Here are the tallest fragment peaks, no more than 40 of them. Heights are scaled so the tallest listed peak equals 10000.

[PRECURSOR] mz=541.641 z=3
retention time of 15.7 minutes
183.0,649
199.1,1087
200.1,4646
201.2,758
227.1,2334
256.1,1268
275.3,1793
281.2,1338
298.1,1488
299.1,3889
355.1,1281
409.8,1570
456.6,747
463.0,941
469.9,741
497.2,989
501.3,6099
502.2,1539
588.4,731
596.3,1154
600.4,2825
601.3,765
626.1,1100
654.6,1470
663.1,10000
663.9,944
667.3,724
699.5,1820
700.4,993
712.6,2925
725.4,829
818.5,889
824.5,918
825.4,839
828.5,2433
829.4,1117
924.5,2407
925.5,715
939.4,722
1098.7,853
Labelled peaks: 275.3 y2, 501.3 y4, 600.4 y5, 699.5 y6, 828.5 y7, 1098.7 y10, 663.1 y12(2+), 712.6 y13(2+), 200.1 b2, 299.1 b3, 199.1 b4(2+), 596.3 b6, 667.3 b7, 924.5 b9, 463.0 b9(2+), 939.4 y8-NH3, 183.0 b2-NH3, 281.2 b3-H2O, 502.2 y4 M+1, 700.4 y6 M+1, 829.4 y7 M+1, 925.5 b9 M+1
Peptide call: AKVPEAAQEVVPEKK [near certain]
Modifications: none
Calculated mass: 1621.9039 Da
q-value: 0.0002
Organism: Homo sapiens
Precursor neutral mass: 1621.901 Da
Residues the ladder does not order: A1-K2, P12-E13

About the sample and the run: Sample: Homo sapiens. Experimental condition: material: skeletal muscle biopsy; clinical group: healthy (no neuromuscular disorder); extract: whole tissue protein lysate, tryptic digest. Digestion protease: trypsin. Fragmentation by HCD; spectra measured on Orbitrap Fusion Lumos. Low-resolution MS/MS; allow 0.5 m/z on fragment masses.